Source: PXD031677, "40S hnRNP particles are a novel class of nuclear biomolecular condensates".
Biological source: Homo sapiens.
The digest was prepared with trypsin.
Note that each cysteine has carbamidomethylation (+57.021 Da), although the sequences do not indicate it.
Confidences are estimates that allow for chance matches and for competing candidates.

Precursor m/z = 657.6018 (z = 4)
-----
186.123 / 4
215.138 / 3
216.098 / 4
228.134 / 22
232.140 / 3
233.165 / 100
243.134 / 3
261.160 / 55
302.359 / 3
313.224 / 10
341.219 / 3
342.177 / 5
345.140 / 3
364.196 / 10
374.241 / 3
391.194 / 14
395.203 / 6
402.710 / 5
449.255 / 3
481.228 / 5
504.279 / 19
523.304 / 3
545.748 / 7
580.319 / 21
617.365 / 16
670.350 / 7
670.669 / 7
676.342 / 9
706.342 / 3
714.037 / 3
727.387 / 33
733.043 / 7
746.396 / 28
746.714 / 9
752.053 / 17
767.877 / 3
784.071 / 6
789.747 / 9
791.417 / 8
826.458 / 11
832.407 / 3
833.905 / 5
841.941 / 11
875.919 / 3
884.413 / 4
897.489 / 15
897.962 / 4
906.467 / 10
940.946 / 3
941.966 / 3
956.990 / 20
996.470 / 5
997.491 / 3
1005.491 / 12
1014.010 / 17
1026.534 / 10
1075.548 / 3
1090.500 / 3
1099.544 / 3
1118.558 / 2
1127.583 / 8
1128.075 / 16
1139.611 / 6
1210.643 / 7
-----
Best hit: LFIGGLNTETNEKALEAVFGKYGR
Chance of being right: 99%
Formula: C119H187N31O36; Monoisotopic mass: 2626.3755 Da; From protein: RNA-binding motif protein, X chromosome (RBMX, P38159); Protein positions: 10-33; Species: Homo sapiens; Observed mass: 2626.378 Da; Order not fixed by the main ion series: L1-F2, N11-K13, G23-R24
Marked peaks:
-----
186.123 / 4 int(GK)
215.138 / 3 none
216.098 / 4 int(NT)
228.134 / 22 int(LN)
232.140 / 3 y2
233.165 / 100 a2
243.134 / 3 y6^3
261.160 / 55 b2
302.359 / 3 none
313.224 / 10 int(KAL)
341.219 / 3 int(IGGL)
342.177 / 5 int(GGLN)
345.140 / 3 int(NTE)
364.196 / 10 y6^2
374.241 / 3 b3
391.194 / 14 none
395.203 / 6 y3
402.710 / 5 none
449.255 / 3 y8^2
481.228 / 5 none
504.279 / 19 none
523.304 / 3 y4
545.748 / 7 none
580.319 / 21 y5
617.365 / 16 none
670.350 / 7 none
670.669 / 7 none
676.342 / 9 y18^3
706.342 / 3 none
714.037 / 3 y19^3
727.387 / 33 y6
733.043 / 7 y20^3
746.396 / 28 none
746.714 / 9 none
752.053 / 17 y21^3
767.877 / 3 none
784.071 / 6 none
789.747 / 9 y22^3
791.417 / 8 y14^2
826.458 / 11 y7
832.407 / 3 none
833.905 / 5 none
841.941 / 11 y15^2
875.919 / 3 none
884.413 / 4 none
897.489 / 15 y8
897.962 / 4 y16-17^2
906.467 / 10 y16^2
940.946 / 3 none
941.966 / 3 none
956.990 / 20 y17^2
996.470 / 5 none
997.491 / 3 none
1005.491 / 12 y18-17^2
1014.010 / 17 y18^2
1026.534 / 10 y9
1075.548 / 3 none
1090.500 / 3 none
1099.544 / 3 none
1118.558 / 2 y21-18^2
1127.583 / 8 y21^2
1128.075 / 16 y21^2 M+1
1139.611 / 6 y10
1210.643 / 7 y11
-----